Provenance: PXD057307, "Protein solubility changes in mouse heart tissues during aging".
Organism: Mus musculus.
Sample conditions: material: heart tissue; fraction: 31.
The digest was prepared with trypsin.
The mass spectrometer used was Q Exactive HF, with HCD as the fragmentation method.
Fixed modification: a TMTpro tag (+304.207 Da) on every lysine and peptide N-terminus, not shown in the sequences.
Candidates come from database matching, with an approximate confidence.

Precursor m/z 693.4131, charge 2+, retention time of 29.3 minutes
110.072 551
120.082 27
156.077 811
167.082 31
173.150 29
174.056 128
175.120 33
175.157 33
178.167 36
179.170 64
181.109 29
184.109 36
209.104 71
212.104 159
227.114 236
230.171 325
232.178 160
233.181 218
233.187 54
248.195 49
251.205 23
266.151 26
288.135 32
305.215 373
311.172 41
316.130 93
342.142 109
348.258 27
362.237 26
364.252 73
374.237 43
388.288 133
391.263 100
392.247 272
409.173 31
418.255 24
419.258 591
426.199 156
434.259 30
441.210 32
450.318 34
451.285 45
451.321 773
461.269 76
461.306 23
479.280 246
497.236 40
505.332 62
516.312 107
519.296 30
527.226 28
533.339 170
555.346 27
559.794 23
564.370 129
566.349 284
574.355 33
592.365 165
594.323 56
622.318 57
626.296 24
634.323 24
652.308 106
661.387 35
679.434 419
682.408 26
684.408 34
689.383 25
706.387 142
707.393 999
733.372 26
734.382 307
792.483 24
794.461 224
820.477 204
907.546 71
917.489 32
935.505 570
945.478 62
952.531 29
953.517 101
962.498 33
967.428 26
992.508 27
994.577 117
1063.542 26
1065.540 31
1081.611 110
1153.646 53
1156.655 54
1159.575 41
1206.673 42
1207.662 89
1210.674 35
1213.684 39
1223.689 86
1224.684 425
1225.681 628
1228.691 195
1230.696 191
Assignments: 305.215 -> intact tag, 364.252 -> a1+, 392.247 -> b1+, 451.285 -> a2+, 451.321 -> y1+, 461.269 -> b2-H2O+, 479.280 -> b2+, 564.370 -> a3+, 566.349 -> y2+, 574.355 -> b3-H2O+, 592.365 -> b3+, 679.434 -> y3+, 684.408 -> prec-H2O++, 689.383 -> b4-H2O+, 707.393 -> b4+, 792.483 -> a5+, 794.461 -> y4+, 820.477 -> b5+, 907.546 -> y5+, 917.489 -> b6-H2O+, 935.505 -> b6+, 994.577 -> y6+
First choice: SSLDLDK (99%)
PTMs: only the fixed ones
Chemical formula: C48[13C]14H106N10[15N]4O20
Calculated mass: 1384.8059 Da
Mass error: +4.2 ppm
Backbone bonds with an ion: 6 of 6
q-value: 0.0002
Measured neutral mass: 1384.812 Da
Stretches of unproven order: none